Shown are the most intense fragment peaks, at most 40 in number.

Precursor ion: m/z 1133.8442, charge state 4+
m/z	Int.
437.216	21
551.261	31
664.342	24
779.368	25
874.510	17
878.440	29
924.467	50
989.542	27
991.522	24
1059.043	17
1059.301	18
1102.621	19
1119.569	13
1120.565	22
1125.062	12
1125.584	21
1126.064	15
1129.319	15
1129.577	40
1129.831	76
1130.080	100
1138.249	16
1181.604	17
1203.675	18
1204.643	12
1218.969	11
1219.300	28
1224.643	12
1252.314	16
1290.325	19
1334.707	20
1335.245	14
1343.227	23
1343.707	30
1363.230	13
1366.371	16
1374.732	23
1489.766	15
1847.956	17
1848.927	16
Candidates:
1. LGEHNIDVLEGNEQFINAAK(+57.02)IITHPNFNGNTLDNDIMLIK | 15%
2. LGEHNIDVLEGNEQFINAAKIITH(+57.02)PNFNGNTLDNDIMLIK | 10%
The fragments leave the site open.
Peak identities (first sequence):
- 437.216: b4
- 551.261: b5
- 664.342: b6
- 779.368: b7
- 878.440: b8
- 991.522: b9
- 1059.043: y37(4+)
- 1059.301: y37(4+) 13C
- 1120.565: b10
- 1129.319: prec-18(4+)
- 1129.577: prec-17(4+)
- 1129.831: prec-17(4+) 13C
- 1130.080: prec-17(4+) 13C2
- 1138.249: y30(3+)
- 1218.969: y32(3+)
- 1219.300: y32(3+) 13C
- 1290.325: y34(3+)

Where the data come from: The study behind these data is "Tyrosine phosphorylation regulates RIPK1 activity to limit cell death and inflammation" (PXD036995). Source species: Homo sapiens. The enzyme used for digestion was trypsin. MS2 spectra: HCD, acquired on Orbitrap Fusion.